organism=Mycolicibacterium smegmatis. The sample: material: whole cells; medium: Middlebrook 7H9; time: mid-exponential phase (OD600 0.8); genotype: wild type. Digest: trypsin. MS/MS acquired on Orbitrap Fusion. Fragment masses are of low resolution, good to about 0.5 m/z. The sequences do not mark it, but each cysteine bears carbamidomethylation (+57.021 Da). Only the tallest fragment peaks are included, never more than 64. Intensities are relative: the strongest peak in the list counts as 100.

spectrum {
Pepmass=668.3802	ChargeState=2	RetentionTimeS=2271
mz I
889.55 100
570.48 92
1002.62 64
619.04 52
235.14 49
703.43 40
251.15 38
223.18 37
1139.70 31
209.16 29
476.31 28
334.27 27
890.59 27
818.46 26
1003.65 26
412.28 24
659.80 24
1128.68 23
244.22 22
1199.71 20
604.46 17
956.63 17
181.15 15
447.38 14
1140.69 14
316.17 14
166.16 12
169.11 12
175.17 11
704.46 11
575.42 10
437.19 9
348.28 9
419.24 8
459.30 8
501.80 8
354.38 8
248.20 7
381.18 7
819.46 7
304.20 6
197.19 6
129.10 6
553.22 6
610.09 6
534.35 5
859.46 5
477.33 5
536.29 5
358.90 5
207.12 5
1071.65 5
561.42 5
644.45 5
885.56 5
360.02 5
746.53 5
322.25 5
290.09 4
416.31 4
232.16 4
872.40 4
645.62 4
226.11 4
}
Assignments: 169.11 -> a2; 175.17 -> y1; 197.19 -> b2; 232.16 -> y2; 316.17 -> b3-H2O; 334.27 -> b3; 419.24 -> a4; 447.38 -> b4; 459.30 -> y4-NH3; 476.31 -> y4; 477.33 -> y4 13C; 501.80 -> y9^2; 561.42 -> y10-H2O^2; 570.48 -> y10^2; 604.46 -> y5; 619.04 -> y11^2; 703.43 -> y6; 704.46 -> y6 13C; 818.46 -> y7; 819.46 -> y7 13C; 889.55 -> y8; 890.59 -> y8 13C; 1002.62 -> y9; 1003.65 -> y9 13C; 1139.70 -> y10; 1140.69 -> y10 13C
Peptide call: VPHLADVKPFGR
Est. probability: 99%
PTMs: none | Formula: C62H98N18O15 | Mass error: -0.0 ppm | Share of listed intensity explained: 59% | Bond coverage: 10 of 11 | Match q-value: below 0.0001 | Taxon: Mycolicibacterium smegmatis | Stretches of unproven order: P9-F10